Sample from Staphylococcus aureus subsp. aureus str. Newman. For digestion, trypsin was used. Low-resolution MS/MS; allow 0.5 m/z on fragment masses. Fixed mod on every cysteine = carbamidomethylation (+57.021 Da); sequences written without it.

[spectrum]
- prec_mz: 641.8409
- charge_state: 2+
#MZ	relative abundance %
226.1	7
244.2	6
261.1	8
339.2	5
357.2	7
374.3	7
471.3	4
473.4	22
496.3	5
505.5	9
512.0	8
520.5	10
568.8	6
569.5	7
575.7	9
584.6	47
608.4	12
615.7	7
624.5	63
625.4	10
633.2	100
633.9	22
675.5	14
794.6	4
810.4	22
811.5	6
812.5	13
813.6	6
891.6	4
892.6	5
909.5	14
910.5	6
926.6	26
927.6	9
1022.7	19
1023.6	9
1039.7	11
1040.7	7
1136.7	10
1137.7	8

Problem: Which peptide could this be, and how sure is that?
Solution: DKINHSDVLNK, confident, 99%

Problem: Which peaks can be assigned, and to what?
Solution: 633.2 precursor-H2O^2; 584.6 y10^2; 926.6 y8; 473.4 y4; 810.4 b7; 1022.7 b9; 675.5 y6; 909.5 b8; 812.5 y7; 608.4 b5; 1039.7 y9; 520.5 y9^2; 1136.7 b10; 1023.6 b9 iso1; 927.6 y8 iso1; 1137.7 b10 iso1; 261.1 y2; 226.1 b2-H2O; 374.3 y3; 1040.7 y9 iso1; 811.5 b7 iso1; 813.6 y7 iso1; 910.5 b8 iso1; 339.2 b3-H2O; 892.6 b8-NH3; 891.6 b8-H2O; 471.3 b4; 794.6 y7-H2O